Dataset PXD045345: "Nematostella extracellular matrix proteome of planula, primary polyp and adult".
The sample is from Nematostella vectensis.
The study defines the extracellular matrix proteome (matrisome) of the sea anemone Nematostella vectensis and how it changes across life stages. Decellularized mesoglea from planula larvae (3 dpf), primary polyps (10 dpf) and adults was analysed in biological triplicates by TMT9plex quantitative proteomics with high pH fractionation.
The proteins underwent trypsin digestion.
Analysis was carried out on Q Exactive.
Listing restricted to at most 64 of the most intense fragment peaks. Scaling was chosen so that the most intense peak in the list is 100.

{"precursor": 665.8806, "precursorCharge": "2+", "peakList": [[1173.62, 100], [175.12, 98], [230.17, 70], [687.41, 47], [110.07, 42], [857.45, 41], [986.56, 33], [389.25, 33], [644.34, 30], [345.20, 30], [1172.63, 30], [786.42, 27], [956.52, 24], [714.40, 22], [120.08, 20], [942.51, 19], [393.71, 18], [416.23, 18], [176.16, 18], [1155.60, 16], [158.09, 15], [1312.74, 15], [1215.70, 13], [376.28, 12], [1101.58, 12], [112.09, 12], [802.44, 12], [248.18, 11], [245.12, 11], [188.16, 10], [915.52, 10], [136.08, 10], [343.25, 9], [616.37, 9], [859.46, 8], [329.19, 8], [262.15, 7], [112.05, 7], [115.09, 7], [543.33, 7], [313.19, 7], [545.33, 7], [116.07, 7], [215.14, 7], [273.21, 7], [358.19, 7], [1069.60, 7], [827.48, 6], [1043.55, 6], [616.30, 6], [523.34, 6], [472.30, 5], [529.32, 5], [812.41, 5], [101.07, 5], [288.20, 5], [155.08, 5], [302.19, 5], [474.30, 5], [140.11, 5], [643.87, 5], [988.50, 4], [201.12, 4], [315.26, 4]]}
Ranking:
1. [TMT6plex]-DAIDAAAVISR [99%]
Modifications: a TMT 6/10/11-plex tag on the N-terminus
Molecular formula: C54[13C]4H100N15[15N]O19
Calculated mass: 1329.7455 Da
Error: +0.8 ppm
Share of listed intensity explained: 49%
Backbone bonds with an ion: 10 of 10
Order taken from the database: none
Peak identities:
y1 175.12
y2 262.15
y4 474.30
y6 616.37
y7 687.41
y8 802.44
y9 915.52
y10 986.56
b1 345.20
b2 416.23
b3 529.32
b4 644.34
b6 786.42
b7 857.45
b8 956.52
b9 1069.60
y1-NH3 158.09
y2-NH3 245.12
internal IS 201.12
internal AAAV 313.19
immonium R-NH3 112.09
whole tag 230.17